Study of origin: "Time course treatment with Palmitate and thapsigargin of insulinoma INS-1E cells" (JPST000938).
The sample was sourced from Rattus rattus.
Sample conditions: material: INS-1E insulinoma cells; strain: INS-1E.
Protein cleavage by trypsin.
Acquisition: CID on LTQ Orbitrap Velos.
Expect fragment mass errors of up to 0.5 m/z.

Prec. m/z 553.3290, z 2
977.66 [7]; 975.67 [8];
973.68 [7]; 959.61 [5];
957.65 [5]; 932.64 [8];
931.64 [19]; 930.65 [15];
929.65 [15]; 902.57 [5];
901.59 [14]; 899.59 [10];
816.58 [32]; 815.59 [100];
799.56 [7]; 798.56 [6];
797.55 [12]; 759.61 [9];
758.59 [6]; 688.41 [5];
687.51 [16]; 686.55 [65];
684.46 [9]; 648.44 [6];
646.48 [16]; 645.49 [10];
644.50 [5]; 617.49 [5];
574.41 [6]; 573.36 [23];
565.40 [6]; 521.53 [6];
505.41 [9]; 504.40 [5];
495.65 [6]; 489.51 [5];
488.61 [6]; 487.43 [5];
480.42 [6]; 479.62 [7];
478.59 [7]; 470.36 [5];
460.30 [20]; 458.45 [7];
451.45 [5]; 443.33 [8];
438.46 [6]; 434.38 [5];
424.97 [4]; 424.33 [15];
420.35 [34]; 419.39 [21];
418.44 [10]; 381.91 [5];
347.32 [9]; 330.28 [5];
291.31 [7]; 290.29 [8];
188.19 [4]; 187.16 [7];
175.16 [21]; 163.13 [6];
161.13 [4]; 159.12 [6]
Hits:
* [+304.2054]-DILLGDR, high, 99%
Modifications: an iTRAQ 8-plex tag on the N-terminus; Chemical formula: C41[13C]7H84N13[15N]O15; Precursor error: -1.0 ppm; Matched intensity: 37%; Cleavages seen: 6 of 6; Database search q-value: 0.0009; Source protein: Pejvakin (Pjvk, D3ZSE6); Order not fixed by the main ion series: none
Interpreted peaks: 175.16 is y1, 290.29 is y2, 347.32 is y3, 460.30 is y4, 573.36 is y5, 686.55 is y6, 420.35 is b1, 646.48 is b3, 759.61 is b4, 931.64 is b6, 330.28 is y3-NH3, 443.33 is y4-NH3, 505.41 is a2, 574.41 is y5 13C, 687.51 is y6 13C, 932.64 is b6 13C